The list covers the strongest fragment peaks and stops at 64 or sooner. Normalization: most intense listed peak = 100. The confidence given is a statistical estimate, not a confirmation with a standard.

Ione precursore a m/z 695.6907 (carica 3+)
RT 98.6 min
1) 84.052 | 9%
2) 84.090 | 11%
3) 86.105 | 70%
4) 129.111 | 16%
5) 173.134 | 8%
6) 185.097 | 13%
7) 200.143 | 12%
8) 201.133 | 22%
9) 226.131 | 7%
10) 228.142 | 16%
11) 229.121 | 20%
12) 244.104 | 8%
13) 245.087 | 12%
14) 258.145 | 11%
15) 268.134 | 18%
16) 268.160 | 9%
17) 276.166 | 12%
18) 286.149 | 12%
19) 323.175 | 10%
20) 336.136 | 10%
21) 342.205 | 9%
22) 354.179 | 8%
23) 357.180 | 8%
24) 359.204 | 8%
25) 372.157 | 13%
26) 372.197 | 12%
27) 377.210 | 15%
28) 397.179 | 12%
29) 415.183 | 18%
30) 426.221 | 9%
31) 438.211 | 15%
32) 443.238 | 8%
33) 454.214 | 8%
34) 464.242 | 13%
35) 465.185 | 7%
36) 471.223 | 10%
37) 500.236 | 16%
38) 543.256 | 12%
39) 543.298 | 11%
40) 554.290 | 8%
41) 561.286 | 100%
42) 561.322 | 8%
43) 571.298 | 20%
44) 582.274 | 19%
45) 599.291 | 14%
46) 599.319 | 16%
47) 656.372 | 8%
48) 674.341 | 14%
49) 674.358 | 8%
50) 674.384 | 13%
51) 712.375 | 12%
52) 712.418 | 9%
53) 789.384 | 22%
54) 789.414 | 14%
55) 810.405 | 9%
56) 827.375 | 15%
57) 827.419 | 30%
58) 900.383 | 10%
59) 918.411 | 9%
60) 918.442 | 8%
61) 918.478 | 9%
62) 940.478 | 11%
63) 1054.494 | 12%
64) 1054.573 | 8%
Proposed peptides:
- KNEQVIDLNLEDVPSDEK	99%
Modifications: none | Error: +11.0 ppm | Matched intensity: 28% | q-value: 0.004 | Species: Helicobacter pylori | Order not fixed by the main ion series: K1-E3, V13-D16, E17-K18
Peak annotations: 827.419 [b7] | 789.384 [y7] | 582.274 [b5-NH3] | 599.319 [b5] | 500.236 [b4] | 674.341 [y6] | 372.157 [NEQ internal] | 372.197 [b3] | 276.166 [y2] | 258.145 [y2-H2O] | 940.478 [b8] | 900.383 [y8-H2O] | 471.223 [NEQV internal] | 810.405 [b7-NH3] | 918.411 [y8] | 342.205 [IDL internal] | 712.418 [b6] | 354.179 [b3-H2O] | 357.180 [EQV internal] | 1054.573 [b9]

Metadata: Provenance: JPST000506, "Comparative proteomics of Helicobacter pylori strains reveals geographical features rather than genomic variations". Experimental condition: organism: Helicobacter pylori. The digest was prepared with trypsin.